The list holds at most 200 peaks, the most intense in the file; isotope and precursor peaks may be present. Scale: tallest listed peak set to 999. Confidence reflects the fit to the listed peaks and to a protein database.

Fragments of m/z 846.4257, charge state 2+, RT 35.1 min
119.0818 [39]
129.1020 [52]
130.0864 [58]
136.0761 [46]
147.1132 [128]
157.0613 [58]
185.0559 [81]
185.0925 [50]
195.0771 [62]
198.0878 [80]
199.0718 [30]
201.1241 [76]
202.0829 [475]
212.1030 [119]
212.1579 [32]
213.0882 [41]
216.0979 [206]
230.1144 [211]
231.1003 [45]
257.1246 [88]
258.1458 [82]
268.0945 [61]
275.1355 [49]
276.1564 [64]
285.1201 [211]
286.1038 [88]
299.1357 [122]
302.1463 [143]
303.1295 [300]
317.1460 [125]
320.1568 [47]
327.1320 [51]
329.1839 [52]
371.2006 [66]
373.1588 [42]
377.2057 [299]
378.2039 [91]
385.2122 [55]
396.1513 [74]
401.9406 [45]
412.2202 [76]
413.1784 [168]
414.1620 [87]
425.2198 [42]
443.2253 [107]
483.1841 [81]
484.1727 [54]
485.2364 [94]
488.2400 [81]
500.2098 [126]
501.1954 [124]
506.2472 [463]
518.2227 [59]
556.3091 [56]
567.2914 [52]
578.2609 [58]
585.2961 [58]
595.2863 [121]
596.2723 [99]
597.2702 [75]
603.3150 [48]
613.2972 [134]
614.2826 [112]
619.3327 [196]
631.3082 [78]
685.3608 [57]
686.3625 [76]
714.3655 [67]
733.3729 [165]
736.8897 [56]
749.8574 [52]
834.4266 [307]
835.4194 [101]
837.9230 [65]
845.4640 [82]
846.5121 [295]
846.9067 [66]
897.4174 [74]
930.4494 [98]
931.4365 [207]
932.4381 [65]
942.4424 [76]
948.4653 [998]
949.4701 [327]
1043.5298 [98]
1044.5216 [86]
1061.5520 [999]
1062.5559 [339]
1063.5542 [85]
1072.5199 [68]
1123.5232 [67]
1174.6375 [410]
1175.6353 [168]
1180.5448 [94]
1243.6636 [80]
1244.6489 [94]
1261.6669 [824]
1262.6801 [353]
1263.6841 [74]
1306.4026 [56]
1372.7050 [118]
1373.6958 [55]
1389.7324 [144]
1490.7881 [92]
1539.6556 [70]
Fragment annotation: 147.1132 [y1+], 276.1564 [y2+], 377.2057 [y3+], 506.2472 [y4+], 619.3327 [y5+], 733.3729 [y6+], 834.4266 [y7+], 948.4653 [y8+], 1061.5520 [y9+], 1174.6375 [y10+], 1261.6669 [y11+], 1389.7324 [y12+], 1490.7881 [y13+], 202.0829 [b2+], 303.1295 [b3+], 518.2227 [b5+], 631.3082 [b6+], 129.1020 [y1-H2O+], 130.0864 [y1-NH3+], 258.1458 [y2-H2O+], 488.2400 [y4-H2O+], 930.4494 [y8-H2O+], 931.4365 [y8-NH3+], 1243.6636 [y11-H2O+], 1244.6489 [y11-NH3+], 1372.7050 [y12-NH3+], 686.3625 [y12-H2O++], 736.8897 [y13-H2O++], 185.0559 [b2-NH3+], 285.1201 [b3-H2O+], 286.1038 [b3-NH3+], 413.1784 [b4-H2O+], 414.1620 [b4-NH3+], 500.2098 [b5-H2O+], 501.1954 [b5-NH3+], 613.2972 [b6-H2O+], 614.2826 [b6-NH3+], 275.1355 [a3+], 603.3150 [a6+], 837.9230 [p-NH3++], 198.0878 [NT-H2O internal], 201.1241 [SL internal], 212.1030 [TQ-H2O internal], 213.0882 [ET-H2O internal], 216.0979 [NT internal], 230.1144 [TQ internal], 231.1003 [ET internal], 299.1357 [TQS-H2O internal], 317.1460 [TQS internal], 329.1839 [QSL internal], 443.2253 [INTN internal], 932.4381 [y8-NH3+ 13C], 949.4701 [y8+ 13C], 1062.5559 [y9+ 13C], 1063.5542 [y9+ 13C2], 1175.6353 [y10+ 13C], 1262.6801 [y11+ 13C], 1263.6841 [y11+ 13C2]
Peptide call: SNTQSLINTNIETEK, high, 99%
Modifications: none; Molecular formula: C69H118N20O29; Calculated monoisotopic mass: 1690.8374 Da; Explained intensity: 76%; Protein: PH domain-containing protein (FUG_LOCUS698, A0A2H3G0K0); Species: Gibberella zeae

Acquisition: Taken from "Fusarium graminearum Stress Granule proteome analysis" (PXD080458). Species: Fusarium graminearum. Conditions of this sample: extract: stress granule-enriched fraction. Digestion of the proteins employed trypsin. Instrument for these spectra: Q Exactive.